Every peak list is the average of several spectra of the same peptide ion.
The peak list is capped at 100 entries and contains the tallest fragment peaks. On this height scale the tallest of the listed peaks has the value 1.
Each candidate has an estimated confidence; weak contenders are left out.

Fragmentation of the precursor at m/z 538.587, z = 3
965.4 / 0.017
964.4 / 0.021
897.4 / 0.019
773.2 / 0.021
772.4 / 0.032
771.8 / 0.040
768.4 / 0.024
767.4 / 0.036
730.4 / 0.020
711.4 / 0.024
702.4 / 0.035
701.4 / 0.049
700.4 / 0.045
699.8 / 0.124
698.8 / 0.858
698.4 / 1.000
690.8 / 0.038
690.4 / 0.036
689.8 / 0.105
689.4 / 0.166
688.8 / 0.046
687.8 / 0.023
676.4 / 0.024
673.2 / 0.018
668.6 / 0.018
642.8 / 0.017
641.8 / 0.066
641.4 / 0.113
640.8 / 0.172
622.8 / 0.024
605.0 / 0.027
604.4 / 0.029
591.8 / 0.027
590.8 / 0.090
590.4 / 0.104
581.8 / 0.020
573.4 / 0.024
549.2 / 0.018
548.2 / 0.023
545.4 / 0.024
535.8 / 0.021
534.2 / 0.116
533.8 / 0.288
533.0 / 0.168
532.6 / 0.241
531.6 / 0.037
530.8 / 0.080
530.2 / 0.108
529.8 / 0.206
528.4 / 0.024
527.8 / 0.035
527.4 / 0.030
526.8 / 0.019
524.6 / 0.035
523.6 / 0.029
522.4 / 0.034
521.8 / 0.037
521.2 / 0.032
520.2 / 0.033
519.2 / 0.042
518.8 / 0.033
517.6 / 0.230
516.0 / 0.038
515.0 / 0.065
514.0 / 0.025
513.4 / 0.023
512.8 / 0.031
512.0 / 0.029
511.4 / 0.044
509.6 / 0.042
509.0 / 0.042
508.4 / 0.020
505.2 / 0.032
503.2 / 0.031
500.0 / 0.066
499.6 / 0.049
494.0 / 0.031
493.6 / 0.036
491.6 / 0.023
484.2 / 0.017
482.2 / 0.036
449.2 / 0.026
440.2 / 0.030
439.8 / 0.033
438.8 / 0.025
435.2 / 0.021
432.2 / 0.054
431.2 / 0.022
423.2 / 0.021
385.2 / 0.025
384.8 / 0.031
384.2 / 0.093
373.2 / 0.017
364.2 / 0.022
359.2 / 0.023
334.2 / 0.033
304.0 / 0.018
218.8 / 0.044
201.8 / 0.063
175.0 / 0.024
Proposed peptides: {"AM(ox)DTLGLEYGDKER": "99%"}
Elemental formula: C67H108N18O26S | Monoisotopic mass: 1612.7403 Da | Share of listed intensity explained: 35% | Bond coverage: 7 of 13 | Order taken from the database: A1-M2, G6-E8, G10-D11, K12-R14
Fragment matches: 334.2 b3 | 384.2 y6^2+ | 432.2 y3 | 435.2 b4 | 530.2 b5-18 or y4-17 | 532.6 prec-18^3+ | 533.8 y9^2+ | 548.2 b5 | 590.4 y10^2+ | 604.4 y5 | 640.8 y11^2+ | 689.4 y12-18^2+ | 698.4 y12^2+ | 767.4 y6

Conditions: The material is from Danio rerio. The spectra were recorded with CID fragmentation. MS2 resolution: low (0.5 m/z tolerance).